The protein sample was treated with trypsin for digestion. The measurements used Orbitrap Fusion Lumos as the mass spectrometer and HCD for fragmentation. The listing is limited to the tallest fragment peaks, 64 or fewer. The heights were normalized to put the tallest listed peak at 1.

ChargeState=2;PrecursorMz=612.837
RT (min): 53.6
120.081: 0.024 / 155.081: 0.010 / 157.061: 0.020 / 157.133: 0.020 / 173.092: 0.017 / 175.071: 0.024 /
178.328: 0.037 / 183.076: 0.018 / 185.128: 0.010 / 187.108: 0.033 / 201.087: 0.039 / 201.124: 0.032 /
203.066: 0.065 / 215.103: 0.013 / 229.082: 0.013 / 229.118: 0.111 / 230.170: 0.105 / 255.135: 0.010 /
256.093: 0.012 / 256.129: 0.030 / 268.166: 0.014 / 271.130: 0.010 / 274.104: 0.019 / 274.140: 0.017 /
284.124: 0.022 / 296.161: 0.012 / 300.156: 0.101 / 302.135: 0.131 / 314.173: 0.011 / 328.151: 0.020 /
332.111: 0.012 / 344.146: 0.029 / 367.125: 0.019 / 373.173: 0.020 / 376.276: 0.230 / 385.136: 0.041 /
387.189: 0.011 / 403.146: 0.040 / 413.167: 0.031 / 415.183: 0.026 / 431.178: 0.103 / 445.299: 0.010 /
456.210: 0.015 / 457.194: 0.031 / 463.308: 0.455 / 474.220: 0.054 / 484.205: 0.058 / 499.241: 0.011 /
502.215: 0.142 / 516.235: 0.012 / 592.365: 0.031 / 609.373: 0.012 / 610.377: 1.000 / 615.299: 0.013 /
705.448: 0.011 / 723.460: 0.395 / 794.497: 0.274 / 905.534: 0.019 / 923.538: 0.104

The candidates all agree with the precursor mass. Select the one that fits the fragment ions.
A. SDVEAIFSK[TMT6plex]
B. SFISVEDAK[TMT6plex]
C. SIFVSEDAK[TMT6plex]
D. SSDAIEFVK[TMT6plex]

Candidate A. Series b and y, matched ions: 11 for A, 1 for B, 2 for C and 3 for D.

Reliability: confident, 99%
Matched peaks: 610.377: y_3, 463.308: y_2, 723.460: y_4, 794.497: y_5, 376.276: y_1, 502.215: b_5, 302.135: b_3, 229.118: internal VE, 230.170: tag ion, 923.538: y_6, 431.178: b_4, 300.156: internal VEA, 203.066: b_2, 484.205: b_5-H2O, 474.220: a_5, 201.087: internal EA, 187.108: internal DV-CO, 201.124: internal VE-CO, 592.365: y_3-H2O, 413.167: b_4-H2O, 344.146: internal DVE, 415.183: internal DVEA, 120.081: Imm-F, 175.071: a_2, 284.124: b_3-H2O, 157.133: internal AI-CO, 905.534: y_6-H2O, 183.076: internal EA-H2O, 274.140: a_3, 173.092: internal EA-CO, 615.299: b_6, 215.103: internal DV, 296.161: internal EAI-H2O, 314.173: internal EAI, 705.448: y_4-H2O, 445.299: y_2-H2O, 185.128: internal AI